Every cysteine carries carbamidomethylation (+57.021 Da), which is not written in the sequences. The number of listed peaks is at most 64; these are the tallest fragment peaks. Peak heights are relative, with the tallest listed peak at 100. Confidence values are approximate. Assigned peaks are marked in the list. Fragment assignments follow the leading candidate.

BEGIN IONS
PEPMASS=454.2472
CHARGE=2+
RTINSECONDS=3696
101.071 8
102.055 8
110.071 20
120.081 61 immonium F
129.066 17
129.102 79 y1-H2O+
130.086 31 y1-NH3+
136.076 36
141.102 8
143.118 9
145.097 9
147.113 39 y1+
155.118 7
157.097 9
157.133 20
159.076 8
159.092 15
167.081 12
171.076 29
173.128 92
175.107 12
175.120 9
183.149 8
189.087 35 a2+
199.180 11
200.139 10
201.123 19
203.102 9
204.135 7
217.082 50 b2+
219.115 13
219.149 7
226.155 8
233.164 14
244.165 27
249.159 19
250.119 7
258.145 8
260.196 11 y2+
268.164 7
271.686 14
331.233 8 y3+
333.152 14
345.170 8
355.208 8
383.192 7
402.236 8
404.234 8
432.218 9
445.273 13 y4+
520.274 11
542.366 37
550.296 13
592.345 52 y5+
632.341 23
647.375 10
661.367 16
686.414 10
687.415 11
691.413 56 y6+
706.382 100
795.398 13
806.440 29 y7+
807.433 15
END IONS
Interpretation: TDVFNALK
P(correct): 99%
Competing matches: -
Precursor mass error: -1.4 ppm; Share of listed intensity explained: 36%; Cleavages seen: 7 of 7; Neutral mass: 906.480 Da

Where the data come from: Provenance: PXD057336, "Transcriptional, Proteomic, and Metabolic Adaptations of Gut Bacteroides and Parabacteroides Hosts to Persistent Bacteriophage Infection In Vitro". Pellets and lyophilized supernatants were lysed in SDS/TEAB, reduced with DTT, alkylated with IAA and trypsin-digested on S-Trap columns. 1D nanoLC-MS/MS ran on a 75 cm C18 column with a 140 min gradient on an Orbitrap Exploris 480, top-15 DDA. Proteins were proteolysed with trypsin. Instrument = Orbitrap Exploris 480; fragmentation = HCD.